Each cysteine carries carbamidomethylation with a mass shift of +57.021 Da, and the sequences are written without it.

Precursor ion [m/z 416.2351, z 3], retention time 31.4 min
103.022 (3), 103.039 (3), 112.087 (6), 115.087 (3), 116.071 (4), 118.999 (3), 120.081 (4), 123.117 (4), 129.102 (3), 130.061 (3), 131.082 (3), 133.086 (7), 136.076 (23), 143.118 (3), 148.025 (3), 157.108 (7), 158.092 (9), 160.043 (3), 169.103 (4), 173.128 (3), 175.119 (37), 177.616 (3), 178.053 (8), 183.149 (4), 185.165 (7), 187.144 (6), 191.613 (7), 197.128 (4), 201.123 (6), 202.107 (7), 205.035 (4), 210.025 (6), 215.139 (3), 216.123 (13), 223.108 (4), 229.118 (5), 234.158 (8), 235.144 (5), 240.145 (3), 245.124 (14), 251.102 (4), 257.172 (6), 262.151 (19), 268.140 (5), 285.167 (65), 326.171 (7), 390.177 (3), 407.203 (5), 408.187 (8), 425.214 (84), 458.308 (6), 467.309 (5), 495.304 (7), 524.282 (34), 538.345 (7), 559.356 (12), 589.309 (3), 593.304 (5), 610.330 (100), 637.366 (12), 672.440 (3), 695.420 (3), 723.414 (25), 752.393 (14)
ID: RQPLDLVYSR (confident, 99%)
Elemental formula: C55H91N17O16; Calculated mass: 1245.6830 Da; Precursor mass error: +0.4 ppm; Neutral mass: 1245.683 Da; Order not fixed by the main ion series: R1-Q2
What each peak is:
112.087  imm(R-NH3)
136.076  imm(Y)
157.108  y1-H2O
158.092  y1-NH3
175.119  y1
191.613  b3++
201.123  int(LD-CO)
223.108  int(YS-CO)
229.118  int(LD)
245.124  y2-NH3
251.102  int(YS)
257.172  a2
262.151  y2
268.140  b2-NH3
285.167  b2
326.171  int(PLD)
407.203  y3-H2O
408.187  y3-NH3
425.214  y3
467.309  a4
495.304  b4
524.282  y4
593.304  b5-NH3
610.330  b5
637.366  y5
695.420  a6
723.414  b6
752.393  y6

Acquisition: Source organism: Macrostomum lignano. Sample details: strain: DV1; material: adhesive footprints. The proteins had been digested by trypsin. The instrument in this experiment was Q Exactive; ions were fragmented by HCD.